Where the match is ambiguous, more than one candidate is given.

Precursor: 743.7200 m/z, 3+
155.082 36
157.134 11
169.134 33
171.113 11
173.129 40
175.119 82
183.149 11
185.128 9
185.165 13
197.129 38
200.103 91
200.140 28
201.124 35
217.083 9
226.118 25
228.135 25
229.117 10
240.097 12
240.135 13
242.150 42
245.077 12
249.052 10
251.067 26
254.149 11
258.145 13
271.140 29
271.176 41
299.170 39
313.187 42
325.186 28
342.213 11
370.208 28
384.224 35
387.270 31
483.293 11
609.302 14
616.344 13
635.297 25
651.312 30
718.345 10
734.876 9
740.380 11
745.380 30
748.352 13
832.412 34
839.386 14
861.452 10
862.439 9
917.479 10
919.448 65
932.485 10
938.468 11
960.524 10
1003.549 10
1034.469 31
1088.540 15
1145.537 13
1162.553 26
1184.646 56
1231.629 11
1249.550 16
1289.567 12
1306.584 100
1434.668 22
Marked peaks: 175.119 y1, 200.103 b3, 228.135 GAV internal, 242.150 AVA internal, 271.176 a4, 299.170 b4, 313.187 ALQ internal, 342.213 a5, 370.208 b5, 384.224 ALQA internal, 387.270 y3, 483.293 b6, 616.344 y5, 745.380 y6, 832.412 y7, 919.448 y8, 1034.469 y9, 1162.553 y10, 1249.550 y11, 1289.567 y12-NH3, 1306.584 y12, 1434.668 y13
Candidates, best first:
1) AGAVALQALKGSQDSSENDLVR (confident, 99%)
PTMs: none
Calculated mass: 2228.1397 Da
From protein: Villin-like protein (VILL, O15195)
Residues: 751-772
Organism: Homo sapiens
Measured neutral mass: 2228.138 Da
Stretches of unproven order: A1-A3, Q7-L9, N18-D19, L20-V21

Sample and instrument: The sample comes from Homo sapiens. Conditions of this sample: material: colon mucosa biopsy (sigmoid); clinical group: ulcerative colitis (non-inflamed tissue); method: nanoLC C18, Q Exactive Plus, positive DDA, label-free. Peptides were produced with trypsin as the protease. Peptide fragmentation: HCD.